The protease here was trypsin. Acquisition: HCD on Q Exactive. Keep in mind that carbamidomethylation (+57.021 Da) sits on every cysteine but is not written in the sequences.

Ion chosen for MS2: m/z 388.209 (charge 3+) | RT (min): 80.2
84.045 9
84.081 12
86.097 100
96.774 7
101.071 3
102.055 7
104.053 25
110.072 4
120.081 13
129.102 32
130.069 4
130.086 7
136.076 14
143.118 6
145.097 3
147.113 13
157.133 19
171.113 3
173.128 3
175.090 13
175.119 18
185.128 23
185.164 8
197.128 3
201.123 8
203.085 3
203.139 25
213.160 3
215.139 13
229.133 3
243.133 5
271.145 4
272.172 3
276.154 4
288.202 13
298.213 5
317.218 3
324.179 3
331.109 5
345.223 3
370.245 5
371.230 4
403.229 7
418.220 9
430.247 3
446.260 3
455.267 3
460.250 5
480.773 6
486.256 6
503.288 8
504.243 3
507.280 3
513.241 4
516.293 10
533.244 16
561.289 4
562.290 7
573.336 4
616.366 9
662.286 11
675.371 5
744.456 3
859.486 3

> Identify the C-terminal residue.
The residue is lysine (K).

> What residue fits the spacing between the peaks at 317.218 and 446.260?
The match is glutamate (E): gap 129.042, residue mass 129.043.

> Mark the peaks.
{"imm. E-H2O": 84.045, "imm. K-NH3": 84.081, "imm. L/I": 86.097, "imm. E": 102.055, "imm. M": 104.053, "y(1)-H2O": 129.102, "y(1)-NH3": 130.086, "y(1)": 147.113, "a(2)": 175.090, "b(2)": 203.085, "y(3)": 317.218, "y(8) 2+": 430.247, "y(4)": 446.260, "y(9) 2+": 480.773, "y(5)-NH3": 486.256, "y(10)-H2O 2+": 507.280, "y(10) 2+": 516.293, "y(6)": 616.366, "y(7)": 744.456, "y(8)": 859.486}

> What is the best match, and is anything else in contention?
MATDKLGEGIK (very strong)

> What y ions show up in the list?
y1, y3, y4, y6, y7, y8, y9 and y10.

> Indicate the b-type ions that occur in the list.
b2.